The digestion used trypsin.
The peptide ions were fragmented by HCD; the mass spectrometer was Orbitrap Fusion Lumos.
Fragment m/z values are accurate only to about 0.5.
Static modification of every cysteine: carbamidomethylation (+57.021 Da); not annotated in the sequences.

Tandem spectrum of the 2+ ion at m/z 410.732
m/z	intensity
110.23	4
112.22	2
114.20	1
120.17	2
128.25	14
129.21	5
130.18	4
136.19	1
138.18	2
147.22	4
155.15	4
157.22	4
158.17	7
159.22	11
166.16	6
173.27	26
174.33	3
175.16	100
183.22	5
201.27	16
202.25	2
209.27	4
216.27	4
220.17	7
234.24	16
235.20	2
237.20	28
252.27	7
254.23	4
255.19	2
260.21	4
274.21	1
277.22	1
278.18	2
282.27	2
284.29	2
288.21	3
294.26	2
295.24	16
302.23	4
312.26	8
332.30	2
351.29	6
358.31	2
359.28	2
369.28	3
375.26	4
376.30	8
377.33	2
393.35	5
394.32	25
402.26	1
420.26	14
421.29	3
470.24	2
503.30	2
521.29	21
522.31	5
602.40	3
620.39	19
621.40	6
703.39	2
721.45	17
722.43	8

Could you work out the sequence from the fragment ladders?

Given a precursor m/z of 410.732 and a charge of 2+, the neutral mass equals 819.449 Da.

y series, read from the C-terminus, starting from water plus a proton (19.018):
y1 147.22: +128.20 = K/Q
y2 234.24: +87.02 = S
y3 420.26: +186.02 = W
y4 521.29: +101.03 = T
y5 620.39: +99.10 = V
y6 721.45: +101.06 = T
Remainder from the last y ion to MH+: 99.01 = V

Sequence matched: VTVTWSK (theoretical mass 819.449 Da). Note that the steps do not separate K from Q.

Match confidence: 99%
Marked peaks: y1 = 147.22; imm(W) = 159.22; a2 = 173.27; b2-H2O = 183.22; b2 = 201.27; y2-H2O = 216.27; y2 = 234.24; b3-H2O = 282.27; y3 = 420.26; y3 isotope = 421.29; y4-H2O = 503.30; y4 = 521.29; y4 isotope = 522.31; y5-H2O = 602.40; y5 = 620.39; y5 isotope = 621.40; y6-H2O = 703.39; y6 = 721.45; y6 isotope = 722.43